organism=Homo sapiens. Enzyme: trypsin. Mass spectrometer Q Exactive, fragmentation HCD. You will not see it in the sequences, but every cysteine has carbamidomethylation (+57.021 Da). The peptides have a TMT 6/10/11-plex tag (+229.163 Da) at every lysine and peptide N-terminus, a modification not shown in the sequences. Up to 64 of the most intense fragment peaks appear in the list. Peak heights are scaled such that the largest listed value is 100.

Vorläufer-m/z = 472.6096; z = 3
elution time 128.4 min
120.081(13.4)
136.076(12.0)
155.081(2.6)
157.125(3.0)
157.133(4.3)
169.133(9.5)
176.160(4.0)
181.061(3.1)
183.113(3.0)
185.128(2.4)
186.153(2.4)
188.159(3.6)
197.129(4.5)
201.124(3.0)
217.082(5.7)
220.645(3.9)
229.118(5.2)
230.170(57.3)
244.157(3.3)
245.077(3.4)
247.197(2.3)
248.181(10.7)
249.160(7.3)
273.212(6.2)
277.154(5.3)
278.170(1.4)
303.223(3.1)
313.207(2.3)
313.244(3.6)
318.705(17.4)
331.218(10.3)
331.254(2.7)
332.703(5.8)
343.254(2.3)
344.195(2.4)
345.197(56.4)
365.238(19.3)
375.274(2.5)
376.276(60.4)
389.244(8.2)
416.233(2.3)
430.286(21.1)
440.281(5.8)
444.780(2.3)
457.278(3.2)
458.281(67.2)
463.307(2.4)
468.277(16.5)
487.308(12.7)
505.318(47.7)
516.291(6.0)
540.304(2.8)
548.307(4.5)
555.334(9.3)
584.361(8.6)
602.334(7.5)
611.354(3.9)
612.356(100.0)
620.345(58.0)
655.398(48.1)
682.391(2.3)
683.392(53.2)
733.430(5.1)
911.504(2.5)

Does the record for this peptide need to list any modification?
The answer is no.

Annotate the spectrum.
- internal PG, 155.081
- internal AL-CO, 157.133
- internal AL, 185.128
- internal LD-CO, 201.124
- internal DE-CO, 217.082
- internal LD, 229.118
- tag ion, 230.170
- y2-H2O 2+, 244.157
- internal DE, 245.077
- b1, 345.197
- y1, 376.276
- a2, 430.286
- b2, 458.281
- y2-H2O, 487.308
- y2, 505.318
- b3, 555.334
- a4, 584.361
- y3-H2O, 602.334
- b4, 612.356
- y3, 620.345
- a5, 655.398
- b5, 683.392
- y4, 733.430
- b7, 911.504

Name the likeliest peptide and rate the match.
DLPGALDEK, 0.99

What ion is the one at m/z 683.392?
m/z 683.392 is assigned as b5, that is, the first 5 residues (DLPGA), charge 1+.